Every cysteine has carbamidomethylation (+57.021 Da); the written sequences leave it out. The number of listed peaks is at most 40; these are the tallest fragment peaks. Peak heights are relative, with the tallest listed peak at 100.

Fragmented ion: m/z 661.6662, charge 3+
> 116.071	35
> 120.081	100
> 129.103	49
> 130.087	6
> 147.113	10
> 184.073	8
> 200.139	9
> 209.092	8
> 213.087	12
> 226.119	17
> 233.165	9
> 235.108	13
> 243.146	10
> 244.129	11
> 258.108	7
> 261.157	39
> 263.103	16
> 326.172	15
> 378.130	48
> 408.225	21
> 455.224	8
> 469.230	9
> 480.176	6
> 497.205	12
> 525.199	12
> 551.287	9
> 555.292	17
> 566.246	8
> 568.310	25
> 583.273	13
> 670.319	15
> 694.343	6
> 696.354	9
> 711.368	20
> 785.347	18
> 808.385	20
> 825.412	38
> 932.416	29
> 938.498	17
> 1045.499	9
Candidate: KNPDLE(+14.02)NLLFDDFFNK
Confidence in the match: strong
Modifications: methylation on E6; Elemental formula: C92H135N21O28; Protein match: 6-phosphogluconate dehydrogenase, decarboxylating (ppm-2, Q7SFZ4); Protein positions: 384-399; Taxon: Neurospora crassa; Stretches of unproven order: K1-N2, P3-D4
Annotation: F immonium (120.081); y1-H2O (129.103); y1-NH3 (130.087); y1 (147.113); int(PD) (213.087); b2-NH3 (226.119); int(FD-CO) (235.108); b2 (243.146); y2-NH3 (244.129); int(E(+14.02)N) (258.108); y2 (261.157); int(FD) (263.103); int(PDL) (326.172); int(FDD) (378.130); y3 (408.225); b4 (455.224); int(PDLE(+14.02)) (469.230); int(FDDF) (525.199); b5-NH3 (551.287); y4 (555.292); b5 (568.310); int(PDLE(+14.02)N) (583.273); y5 (670.319); b6-NH3 (694.343); int(PDLE(+14.02)NL) (696.354); b6 (711.368); y6 (785.347); b7-NH3 (808.385); b7 (825.412); y7 (932.416); b8 (938.498); y8 (1045.499)

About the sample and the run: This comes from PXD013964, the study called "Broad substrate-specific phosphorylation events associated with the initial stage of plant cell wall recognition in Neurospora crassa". The sample comes from Neurospora crassa. Protein cleavage by trypsin. Acquired on Q Exactive.